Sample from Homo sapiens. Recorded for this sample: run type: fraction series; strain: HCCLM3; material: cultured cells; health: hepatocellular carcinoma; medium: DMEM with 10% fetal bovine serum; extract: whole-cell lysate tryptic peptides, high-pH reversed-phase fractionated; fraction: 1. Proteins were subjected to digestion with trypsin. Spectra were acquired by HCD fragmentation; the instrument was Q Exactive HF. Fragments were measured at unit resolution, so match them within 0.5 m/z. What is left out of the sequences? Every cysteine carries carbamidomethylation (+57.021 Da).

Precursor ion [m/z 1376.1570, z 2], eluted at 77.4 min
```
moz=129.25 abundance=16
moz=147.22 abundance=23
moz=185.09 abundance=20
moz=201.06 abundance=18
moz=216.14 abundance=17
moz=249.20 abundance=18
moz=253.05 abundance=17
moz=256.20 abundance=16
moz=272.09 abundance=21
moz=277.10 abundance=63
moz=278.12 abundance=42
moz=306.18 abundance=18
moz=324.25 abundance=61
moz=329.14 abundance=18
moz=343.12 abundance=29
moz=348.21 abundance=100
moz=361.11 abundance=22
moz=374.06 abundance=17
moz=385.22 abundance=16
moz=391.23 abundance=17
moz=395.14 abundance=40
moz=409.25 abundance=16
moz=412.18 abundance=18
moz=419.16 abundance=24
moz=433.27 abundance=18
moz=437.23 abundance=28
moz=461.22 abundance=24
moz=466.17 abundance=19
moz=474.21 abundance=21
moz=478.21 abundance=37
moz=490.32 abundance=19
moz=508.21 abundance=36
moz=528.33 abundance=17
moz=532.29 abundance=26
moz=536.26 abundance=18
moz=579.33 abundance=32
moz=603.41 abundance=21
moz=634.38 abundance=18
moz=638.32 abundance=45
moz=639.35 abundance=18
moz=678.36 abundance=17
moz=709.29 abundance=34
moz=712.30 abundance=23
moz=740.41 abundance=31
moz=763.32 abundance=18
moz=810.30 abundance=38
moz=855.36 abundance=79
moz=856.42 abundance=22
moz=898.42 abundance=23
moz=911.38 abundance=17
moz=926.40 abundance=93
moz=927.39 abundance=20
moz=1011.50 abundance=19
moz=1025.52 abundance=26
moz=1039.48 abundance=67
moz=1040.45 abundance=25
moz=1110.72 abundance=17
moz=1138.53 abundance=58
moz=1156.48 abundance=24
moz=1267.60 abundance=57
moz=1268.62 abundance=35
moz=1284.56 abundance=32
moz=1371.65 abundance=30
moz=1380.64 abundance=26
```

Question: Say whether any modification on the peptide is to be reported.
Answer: No.

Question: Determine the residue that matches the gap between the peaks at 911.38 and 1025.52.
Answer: A residue mass of 114.04, that of asparagine (N), matches the observed gap of 114.14.

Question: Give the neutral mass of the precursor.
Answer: A neutral mass of 2750.299 Da follows from (m/z − 1.00728) × 2.

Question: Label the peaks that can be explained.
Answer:
y1+ +K	147.22
y3+ +LM	391.23
y4+ +S	478.21
y5+ +C	638.32
y6+ +A	709.29
y7+ +T	810.30
y8+ +T	911.38
y9+ +N	1025.52
y10+ +M	1156.48
y12+ +GA	1284.56
y13+ +S	1371.65
y21++	1110.72
b2+ +FE	277.10
b3+ +A	348.21
b4+ +L	461.22
b5+ +A	532.29
b6+ +A	603.41
b7+ +H	740.41
b8+ +D	855.36
b9+ +A	926.40
b10+ +L	1039.48
b11+ +V	1138.53
b12+ +E	1267.60
b13+ +L	1380.64
a2+	249.20
a4+	433.27
a7+	712.30
a9+	898.42
a10+	1011.50
y5+ isotope	639.35
b8+ isotope	856.42
b9+ isotope	927.39
b10+ isotope	1040.45
b12+ isotope	1268.62

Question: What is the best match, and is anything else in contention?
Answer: FEALAAHDALVELSGAMNTTACSLMK, probability 99%